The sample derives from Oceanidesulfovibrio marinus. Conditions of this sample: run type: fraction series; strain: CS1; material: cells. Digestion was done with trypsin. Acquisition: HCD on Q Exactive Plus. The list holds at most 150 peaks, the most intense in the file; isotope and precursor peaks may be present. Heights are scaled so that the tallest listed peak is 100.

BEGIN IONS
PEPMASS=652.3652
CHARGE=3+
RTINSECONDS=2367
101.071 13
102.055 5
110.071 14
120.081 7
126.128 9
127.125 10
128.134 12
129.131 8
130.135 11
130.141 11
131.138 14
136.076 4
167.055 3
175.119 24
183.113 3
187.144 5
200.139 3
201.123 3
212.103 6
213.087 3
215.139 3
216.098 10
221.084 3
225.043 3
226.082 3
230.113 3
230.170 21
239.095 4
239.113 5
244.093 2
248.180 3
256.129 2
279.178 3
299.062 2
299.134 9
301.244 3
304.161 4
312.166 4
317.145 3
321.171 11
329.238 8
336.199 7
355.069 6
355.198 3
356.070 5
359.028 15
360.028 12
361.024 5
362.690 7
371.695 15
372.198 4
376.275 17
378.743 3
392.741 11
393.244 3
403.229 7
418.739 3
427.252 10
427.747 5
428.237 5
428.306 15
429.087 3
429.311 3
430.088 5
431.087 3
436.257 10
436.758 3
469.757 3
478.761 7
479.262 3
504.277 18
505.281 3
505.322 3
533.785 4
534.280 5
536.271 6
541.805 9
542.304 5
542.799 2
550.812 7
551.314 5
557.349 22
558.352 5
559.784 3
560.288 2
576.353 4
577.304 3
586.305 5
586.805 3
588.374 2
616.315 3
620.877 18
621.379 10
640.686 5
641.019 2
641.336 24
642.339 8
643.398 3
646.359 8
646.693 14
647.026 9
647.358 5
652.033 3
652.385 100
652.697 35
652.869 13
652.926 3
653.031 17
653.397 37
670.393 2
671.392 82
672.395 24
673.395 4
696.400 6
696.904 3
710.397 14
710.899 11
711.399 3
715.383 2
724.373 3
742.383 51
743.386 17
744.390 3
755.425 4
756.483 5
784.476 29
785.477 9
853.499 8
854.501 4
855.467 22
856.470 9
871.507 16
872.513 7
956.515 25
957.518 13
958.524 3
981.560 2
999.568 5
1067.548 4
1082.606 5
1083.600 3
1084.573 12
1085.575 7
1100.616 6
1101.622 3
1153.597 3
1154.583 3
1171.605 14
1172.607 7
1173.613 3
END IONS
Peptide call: [TMT6plex]-VVENISQTITHTVER (almost certain)
Precursor mass error: +2.6 ppm; Backbone bonds with an ion: 14 of 14; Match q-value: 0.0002; Species: Oceanidesulfovibrio marinus
Marked peaks: 101.071 -> Imm-Q, 102.055 -> Imm-E, 110.071 -> Imm-H, 126.128 -> reporter, 127.125 -> reporter, 128.134 -> reporter, 129.131 -> reporter, 130.135 -> reporter, 130.141 -> reporter, 131.138 -> reporter, 175.119 -> y1, 183.113 -> internal IS-H2O, 187.144 -> internal TI-CO, 201.123 -> internal IS, 212.103 -> internal QT-H2O, 215.139 -> internal TI, 216.098 -> internal SQ, 226.082 -> internal EN-H2O, 230.113 -> internal QT, 230.170 -> intact tag, 239.113 -> internal TH, 244.093 -> internal EN, 299.134 -> internal SQT-H2O, 301.244 -> a1, 304.161 -> y2, 312.166 -> y5-H2O^2, 317.145 -> internal SQT, 321.171 -> y5^2, 329.238 -> b1, 362.690 -> y6-H2O^2, 371.695 -> y6^2, 372.198 -> y6^2 M+1, 403.229 -> y3, 428.237 -> y7^2, 428.306 -> b2, 429.311 -> b2 M+1, 469.757 -> y8-H2O^2, 478.761 -> y8^2, 479.262 -> y8^2 M+1, 504.277 -> y4, 505.281 -> y4 M+1, 533.785 -> y9-H2O^2, 534.280 -> y9-NH3^2, 557.349 -> b3, 558.352 -> b3 M+1, 577.304 -> y10-H2O^2, 586.305 -> y10^2, 586.805 -> y10^2 M+1, 641.336 -> y5, 642.339 -> y5 M+1, 643.398 -> a4, 646.359 -> p-H2O^3, 646.693 -> p-NH3^3, 647.026 -> p-NH3^3 M+1, 647.358 -> p-NH3^3 M+2, 671.392 -> b4, 672.395 -> b4 M+1, 673.395 -> b4 M+2, 724.373 -> y6-H2O, 742.383 -> y6, 743.386 -> y6 M+1, 744.390 -> y6 M+2, 756.483 -> a5, 784.476 -> b5, 785.477 -> b5 M+1, 853.499 -> b6-H2O, 854.501 -> b6-H2O M+1, 855.467 -> y7, 856.470 -> y7 M+1, 871.507 -> b6, 872.513 -> b6 M+1, 956.515 -> y8, 957.518 -> y8 M+1, 958.524 -> y8 M+2, 981.560 -> b7-H2O, 999.568 -> b7, 1067.548 -> y9-NH3, 1082.606 -> b8-H2O, 1083.600 -> b8-H2O M+1, 1084.573 -> y9, 1085.575 -> y9 M+1, 1100.616 -> b8, 1101.622 -> b8 M+1, 1153.597 -> y10-H2O, 1154.583 -> y10-NH3, 1171.605 -> y10, 1172.607 -> y10 M+1, 1173.613 -> y10 M+2